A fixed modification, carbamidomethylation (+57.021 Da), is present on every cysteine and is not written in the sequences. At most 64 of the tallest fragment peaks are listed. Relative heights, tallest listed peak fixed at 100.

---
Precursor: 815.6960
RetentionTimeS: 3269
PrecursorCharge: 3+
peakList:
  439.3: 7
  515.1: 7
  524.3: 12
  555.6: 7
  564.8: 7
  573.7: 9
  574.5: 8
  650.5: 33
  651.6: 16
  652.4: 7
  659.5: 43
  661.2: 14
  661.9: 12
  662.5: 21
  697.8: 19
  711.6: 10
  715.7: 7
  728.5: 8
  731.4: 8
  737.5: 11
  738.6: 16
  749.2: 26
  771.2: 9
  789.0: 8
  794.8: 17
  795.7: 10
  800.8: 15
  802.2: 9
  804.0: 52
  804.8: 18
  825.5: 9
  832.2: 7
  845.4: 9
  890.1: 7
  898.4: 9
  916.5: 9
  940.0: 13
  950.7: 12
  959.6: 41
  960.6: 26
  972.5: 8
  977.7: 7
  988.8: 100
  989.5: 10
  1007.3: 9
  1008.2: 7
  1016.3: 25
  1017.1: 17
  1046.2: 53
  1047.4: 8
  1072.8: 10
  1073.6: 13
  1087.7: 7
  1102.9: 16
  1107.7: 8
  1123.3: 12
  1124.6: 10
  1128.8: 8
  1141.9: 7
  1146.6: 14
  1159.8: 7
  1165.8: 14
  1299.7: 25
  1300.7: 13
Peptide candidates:
1. EATLIDNHMVPDDFSGGAFMQK with a sodium ion in place of a proton (+21.982 Da); the site is not settled, 90%
Species: Trypanosoma brucei; Precursor neutral mass: 2444.066 Da
Peak identities:
| m/z | ion |
|---|---|
| 959.6 | y17^2+ |
| 650.5 | y12^2+ |
| 749.2 | y20^3+ |
| 1299.7 | y12 |
| 1016.3 | y18^2+ |
| 738.6 | y7 |
| 1146.6 | b10 |
| 1300.7 | y12 13C |
| 1123.3 | y20^2+ |
| 524.3 | b9^2+ |
| 737.5 | b13^2+ |
| 1072.8 | y19^2+ |
| 825.5 | y8 |
| 916.5 | b8 |
| 898.4 | b8-18 |
| 972.5 | y9 |
| 728.5 | b13-18^2+ |
| 1128.8 | b10-18 |
| 715.7 | y19^3+ |
| 1087.7 | y10 |

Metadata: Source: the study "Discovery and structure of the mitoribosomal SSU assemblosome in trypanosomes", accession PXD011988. The sample comes from Trypanosoma brucei brucei TREU927. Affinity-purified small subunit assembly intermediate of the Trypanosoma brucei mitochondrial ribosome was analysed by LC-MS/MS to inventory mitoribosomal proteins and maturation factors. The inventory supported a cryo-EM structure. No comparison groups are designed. Sample details: strain: TREU927; material: affinity-purified mitoribosomal small subunit assembly intermediate. Digestion protease: trypsin. What were the spectra measured on? LTQ Orbitrap Elite. MS2 resolution: low (0.5 m/z tolerance).